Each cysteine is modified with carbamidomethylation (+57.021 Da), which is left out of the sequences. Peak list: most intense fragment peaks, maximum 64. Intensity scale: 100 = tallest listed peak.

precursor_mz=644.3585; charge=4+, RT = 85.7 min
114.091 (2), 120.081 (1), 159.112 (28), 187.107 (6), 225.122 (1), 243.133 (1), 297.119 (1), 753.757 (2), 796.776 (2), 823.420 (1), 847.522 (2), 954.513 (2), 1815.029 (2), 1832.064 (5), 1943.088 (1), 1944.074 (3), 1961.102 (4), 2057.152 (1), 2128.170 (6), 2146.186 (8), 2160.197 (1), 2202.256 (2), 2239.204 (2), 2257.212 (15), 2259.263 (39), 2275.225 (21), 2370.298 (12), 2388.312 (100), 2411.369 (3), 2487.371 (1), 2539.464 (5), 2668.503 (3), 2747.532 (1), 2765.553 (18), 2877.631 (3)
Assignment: SVEGQLEFRALLFIPRRAPFDL, probability 0.90
Modified residues: none; Elemental formula: C120H188N32O31; Matched intensity: 71%; Bonds covered: 6 of 21; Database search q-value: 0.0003; Protein match: Heat shock protein HSP 90-beta (Hsp90ab1, P11499); Residues: 322-343; Taxon: Mus musculus; Precursor neutral mass: 2573.405 Da
Assigned peaks: y15 at 1832.064, y16 +E at 1961.102, y18 +QL at 2202.256, y19 +G at 2259.263, y19³⁺ at 753.757, y20 +E at 2388.312, y20³⁺ at 796.776, y21 +V at 2487.371, b2 +SV at 187.107, y1-H2O at 114.091, y8-NH3 at 954.513, y15-NH3 at 1815.029, y16-H2O at 1943.088, y16-NH3 at 1944.074, y17-NH3 at 2057.152, y20-H2O at 2370.298, a2 at 159.112, int. LE-H2O at 225.122, int. LE at 243.133, imm. F at 120.081

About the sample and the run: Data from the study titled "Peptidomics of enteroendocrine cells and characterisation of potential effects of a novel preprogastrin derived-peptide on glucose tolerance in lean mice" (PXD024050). The sample derives from Mus musculus. Note that the peptides were measured with no protease digestion. Data were collected on Q Exactive.